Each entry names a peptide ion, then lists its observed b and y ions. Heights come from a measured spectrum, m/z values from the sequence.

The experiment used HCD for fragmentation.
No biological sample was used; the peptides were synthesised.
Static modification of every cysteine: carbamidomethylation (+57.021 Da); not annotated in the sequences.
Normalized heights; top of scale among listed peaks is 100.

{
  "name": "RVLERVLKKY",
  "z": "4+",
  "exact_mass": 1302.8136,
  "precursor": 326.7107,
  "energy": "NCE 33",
  "peak_list": [[182.081, 14, "y1"], [256.177, 100, "b2"], [310.176, 31, "y2"], [327.706, 88, "b5++"], [369.261, 15, "b3"], [374.921, 4, "b9+++"], [377.240, 9, "b6++"], [403.766, 4, "y6++"], [433.782, 6, "b7++"], [438.271, 9, "y3"], [468.287, 17, "y7++"], [497.830, 13, "b8++"], [498.303, 25, "b4"], [524.829, 4, "y8++"], [551.355, 2, "y4"]]
}

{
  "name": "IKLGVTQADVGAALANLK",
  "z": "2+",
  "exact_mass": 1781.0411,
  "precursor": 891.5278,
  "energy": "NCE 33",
  "peak_list": [[147.113, 100, "y1"], [242.186, 86, "b2"], [260.197, 93, "y2"], [355.270, 50, "b3"], [374.240, 57, "y3"], [445.277, 75, "y4"], [511.360, 21, "b5"], [558.361, 43, "y5"], [577.332, 4, "b12++"], [612.408, 11, "b6"], [612.851, 7, "b13++"], [629.398, 39, "y6"], [700.435, 18, "y7"], [740.466, 11, "b7"], [757.457, 82, "y8"], [811.504, 11, "b8"], [834.986, 25, "y17++"], [856.525, 50, "y9"], [926.531, 14, "b9"], [971.552, 46, "y10"], [1042.589, 57, "y11"], [1082.620, 7, "b11"], [1153.658, 25, "b12"], [1170.648, 21, "y12"], [1224.695, 25, "b13"], [1271.695, 68, "y13"], [1337.779, 4, "b14"], [1370.764, 7, "y14"], [1408.816, 4, "b15"], [1427.785, 32, "y15"], [1540.869, 25, "y16"]]
}

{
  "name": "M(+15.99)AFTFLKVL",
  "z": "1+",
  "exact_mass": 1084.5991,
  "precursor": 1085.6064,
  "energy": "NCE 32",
  "peak_list": [[219.080, 79, "b2"], [359.265, 74, "y3"], [366.148, 85, "b3"], [467.196, 72, "b4"], [472.349, 43, "y4"], [614.264, 72, "b5"], [720.465, 13, "y6"], [727.348, 57, "b6"], [855.443, 15, "b7"], [867.534, 17, "y7"], [954.512, 100, "b8"]]
}

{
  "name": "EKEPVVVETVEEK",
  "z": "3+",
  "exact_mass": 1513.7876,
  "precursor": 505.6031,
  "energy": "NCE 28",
  "peak_list": [[147.113, 13, "y1"], [258.145, 24, "b2"], [276.155, 23, "y2"], [341.692, 3, "b6++"], [387.187, 21, "b3"], [391.226, 2, "b7++"], [405.198, 17, "y3"], [417.216, 14, "y7++"], [484.240, 2, "b4"], [504.266, 20, "y4"], [506.271, 21, "b9++"], [583.309, 35, "b5"], [605.314, 68, "y5"], [682.377, 51, "b6"], [734.357, 100, "y6"], [781.445, 6, "b7"], [833.425, 75, "y7"], [932.494, 13, "y8"]]
}

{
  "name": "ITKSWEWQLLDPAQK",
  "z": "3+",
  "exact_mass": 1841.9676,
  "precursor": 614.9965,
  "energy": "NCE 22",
  "peak_list": [[147.113, 8, "y1"], [215.139, 19, "b2"], [222.134, 2, "y4++"], [275.171, 3, "y2"], [336.190, 7, "y6++"], [343.234, 5, "b3"], [346.208, 2, "y3"], [373.198, 2, "b6++"], [392.732, 11, "y7++"], [430.266, 2, "b4"], [443.261, 77, "y4"], [456.761, 11, "y8++"], [466.237, 20, "b7++"], [530.267, 61, "b8++"], [549.801, 16, "y9++"], [558.288, 62, "y5"], [586.809, 35, "b9++"], [614.322, 2, "y10++"], [616.345, 5, "b5"], [643.351, 7, "b10++"], [671.372, 100, "y6"], [700.864, 10, "b11++"], [745.388, 27, "b6"], [784.456, 93, "y7"], [814.925, 20, "y13++"], [848.938, 3, "b14++"], [865.449, 22, "y14++"], [912.515, 17, "y8"], [931.467, 18, "b7"], [1059.526, 21, "b8"], [1098.594, 1, "y9"], [1172.610, 7, "b9"]]
}

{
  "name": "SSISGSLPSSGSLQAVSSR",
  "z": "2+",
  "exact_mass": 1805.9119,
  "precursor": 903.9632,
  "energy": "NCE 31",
  "peak_list": [[175.071, 2, "b2"], [175.119, 3, "y1"], [262.151, 3, "y2"], [288.155, 3, "b3"], [349.183, 9, "y3"], [375.187, 3, "b4"], [432.209, 1, "b5"], [448.251, 3, "y4"], [588.304, 10, "y12++"], [632.325, 2, "b7"], [644.846, 2, "y13++"], [647.347, 2, "y6"], [760.431, 1, "y7"], [847.463, 2, "y8"], [904.485, 27, "y9"], [991.517, 6, "y10"], [1078.549, 5, "y11"], [1175.601, 100, "y12"], [1288.686, 6, "y13"], [1375.718, 4, "y14"], [1432.739, 4, "y15"], [1519.771, 3, "y16"]]
}